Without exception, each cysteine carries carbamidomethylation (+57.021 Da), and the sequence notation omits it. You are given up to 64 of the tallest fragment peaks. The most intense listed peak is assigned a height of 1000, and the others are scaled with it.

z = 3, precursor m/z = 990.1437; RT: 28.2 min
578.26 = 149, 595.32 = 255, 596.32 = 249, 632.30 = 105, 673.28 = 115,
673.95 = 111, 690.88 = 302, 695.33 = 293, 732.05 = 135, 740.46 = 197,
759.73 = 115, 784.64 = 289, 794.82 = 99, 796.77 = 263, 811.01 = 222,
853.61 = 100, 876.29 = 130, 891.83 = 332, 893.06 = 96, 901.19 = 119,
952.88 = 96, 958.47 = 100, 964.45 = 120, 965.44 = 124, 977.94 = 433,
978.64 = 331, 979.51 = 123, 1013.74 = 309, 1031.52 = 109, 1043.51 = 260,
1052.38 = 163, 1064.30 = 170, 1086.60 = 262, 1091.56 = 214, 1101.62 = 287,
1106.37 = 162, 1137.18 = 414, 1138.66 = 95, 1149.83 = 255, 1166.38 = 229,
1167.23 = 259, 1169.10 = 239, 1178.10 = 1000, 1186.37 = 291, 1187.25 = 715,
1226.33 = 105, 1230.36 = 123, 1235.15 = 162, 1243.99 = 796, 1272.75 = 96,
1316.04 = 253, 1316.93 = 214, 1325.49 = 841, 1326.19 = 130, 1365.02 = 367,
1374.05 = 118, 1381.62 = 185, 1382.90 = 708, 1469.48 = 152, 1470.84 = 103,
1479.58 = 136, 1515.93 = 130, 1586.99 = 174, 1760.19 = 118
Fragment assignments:
578.26 → y5-NH3
595.32 → y5
732.05 → b15-H2O++
740.46 → b7
811.01 → b17-H2O++
958.47 → b19++
1013.74 → b21-H2O++
1052.38 → y10
1166.38 → y11
1178.10 → b24-H2O++
1187.25 → b24++
1235.15 → b25-H2O++
1243.99 → b25++
1325.49 → b26++
1381.62 → b14
1382.90 → b27++
What it could be:
* TTTIHN[Deamidated]APDATSAVVGTYNAGETVNYNGK isolated at M+1 [0.35]
* TTTIHN[Deamidated]APDATSAVVGTYNAGETVNYN[Deamidated]GK [0.30]
* TTTIHNAPDATSAVVGTYNAGETVN[Deamidated]YNGK isolated at M+1 [0.15]
* TTTIHNAPDATSAVVGTYN[Deamidated]AGETVNYN[Deamidated]GK [0.10]
Organism: Lactiplantibacillus plantarum
Precursor neutral mass: 2967.409 Da (M+1 peak)

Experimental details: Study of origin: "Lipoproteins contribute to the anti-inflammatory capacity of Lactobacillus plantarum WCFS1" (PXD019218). Species sampled: Lactiplantibacillus plantarum WCFS1. Sample conditions: strain: WCFS1; material: culture supernatant proteins; medium: chemically defined medium; extract: TCA precipitation, SDS-PAGE gel slices; genotype: lgt deletion mutant; fraction: gel slice 2. Protein digestion was performed with trypsin. Acquired on LTQ Orbitrap with CID. Expect fragment mass errors of up to 0.5 m/z.